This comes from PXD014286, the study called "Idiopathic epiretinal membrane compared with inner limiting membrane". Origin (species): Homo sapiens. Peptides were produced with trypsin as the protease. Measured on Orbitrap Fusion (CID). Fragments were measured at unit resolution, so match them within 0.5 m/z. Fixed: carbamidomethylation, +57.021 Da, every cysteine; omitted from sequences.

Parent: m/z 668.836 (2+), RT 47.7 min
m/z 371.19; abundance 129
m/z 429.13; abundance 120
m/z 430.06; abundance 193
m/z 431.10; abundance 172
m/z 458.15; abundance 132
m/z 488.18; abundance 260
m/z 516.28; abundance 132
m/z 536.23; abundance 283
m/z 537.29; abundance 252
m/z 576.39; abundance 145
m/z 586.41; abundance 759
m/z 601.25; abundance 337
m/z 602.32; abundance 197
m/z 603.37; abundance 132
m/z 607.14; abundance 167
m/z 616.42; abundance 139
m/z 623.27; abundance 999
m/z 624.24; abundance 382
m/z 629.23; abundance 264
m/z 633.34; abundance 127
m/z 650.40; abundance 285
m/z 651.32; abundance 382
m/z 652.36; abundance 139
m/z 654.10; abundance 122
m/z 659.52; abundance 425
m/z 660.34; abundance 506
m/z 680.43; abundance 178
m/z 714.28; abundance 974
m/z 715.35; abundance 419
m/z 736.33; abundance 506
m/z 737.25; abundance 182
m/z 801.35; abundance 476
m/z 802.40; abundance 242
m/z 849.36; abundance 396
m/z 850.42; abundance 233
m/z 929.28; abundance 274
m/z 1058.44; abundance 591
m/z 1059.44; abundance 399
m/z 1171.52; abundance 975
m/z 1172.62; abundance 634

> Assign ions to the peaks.
536.23 y5, 623.27 y6 +S, 736.33 y7 +L, 849.36 y8 +L, 488.18 b5, 601.25 b6 +L, 714.28 b7 +L, 801.35 b8 +S, 929.28 b10 +GA, 1058.44 b11 +E, 1171.52 b12 +I, 371.19 b4-H2O, 659.52 precursor-H2O(2+), 624.24 y6 iso1, 715.35 b7 iso1, 737.25 y7 iso1, 802.40 b8 iso1, 850.42 y8 iso1, 1059.44 b11 iso1, 1172.62 b12 iso1

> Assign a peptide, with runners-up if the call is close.
- ESGDVLLSGAEIF, high

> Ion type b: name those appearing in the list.
b5, b6, b7, b8, b10, b11 and b12.